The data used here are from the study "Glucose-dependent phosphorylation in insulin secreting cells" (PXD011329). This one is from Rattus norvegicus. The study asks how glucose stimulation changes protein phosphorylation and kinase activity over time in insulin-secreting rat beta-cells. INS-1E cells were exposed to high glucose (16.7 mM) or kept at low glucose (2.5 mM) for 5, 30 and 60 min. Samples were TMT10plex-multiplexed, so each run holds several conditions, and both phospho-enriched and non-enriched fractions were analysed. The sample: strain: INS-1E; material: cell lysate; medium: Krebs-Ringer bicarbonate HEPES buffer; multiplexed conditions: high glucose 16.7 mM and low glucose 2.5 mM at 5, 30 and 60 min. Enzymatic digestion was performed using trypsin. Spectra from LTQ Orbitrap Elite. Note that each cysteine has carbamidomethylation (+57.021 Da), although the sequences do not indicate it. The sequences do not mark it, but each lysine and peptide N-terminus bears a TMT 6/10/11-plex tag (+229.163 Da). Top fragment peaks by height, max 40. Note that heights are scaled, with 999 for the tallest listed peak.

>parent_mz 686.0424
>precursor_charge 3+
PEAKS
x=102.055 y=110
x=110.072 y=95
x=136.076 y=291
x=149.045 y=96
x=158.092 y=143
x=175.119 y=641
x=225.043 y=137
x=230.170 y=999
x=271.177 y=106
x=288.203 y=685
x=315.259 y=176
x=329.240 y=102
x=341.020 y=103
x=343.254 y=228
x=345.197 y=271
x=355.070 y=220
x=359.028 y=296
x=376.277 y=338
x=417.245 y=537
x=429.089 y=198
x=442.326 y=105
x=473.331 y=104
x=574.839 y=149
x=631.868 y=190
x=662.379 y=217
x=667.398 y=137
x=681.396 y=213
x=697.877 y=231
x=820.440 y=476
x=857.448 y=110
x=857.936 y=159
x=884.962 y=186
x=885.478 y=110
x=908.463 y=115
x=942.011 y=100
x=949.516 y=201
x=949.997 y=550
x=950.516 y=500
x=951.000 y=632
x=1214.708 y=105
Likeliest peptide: LGFDKENVYDELR
Assignment confidence: confident, 99%
Modifications: only the fixed ones; Monoisotopic mass: 2055.1043 Da; Bond coverage: 7 of 12; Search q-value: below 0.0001; Stretches of unproven order: G2-D4, K5-E6, N7-V8, Y9-D10
Fragment ions:
mz,ion
102.06,immonium E
136.08,immonium Y
158.09,y1-NH3
175.12,y1
230.17,cleaved tag
271.18,y2-NH3
288.20,y2
315.26,a1
343.25,b1
417.25,y3
574.84,b6²⁺
681.40,b8²⁺
697.88,y9²⁺
820.44,b10²⁺
884.96,b11²⁺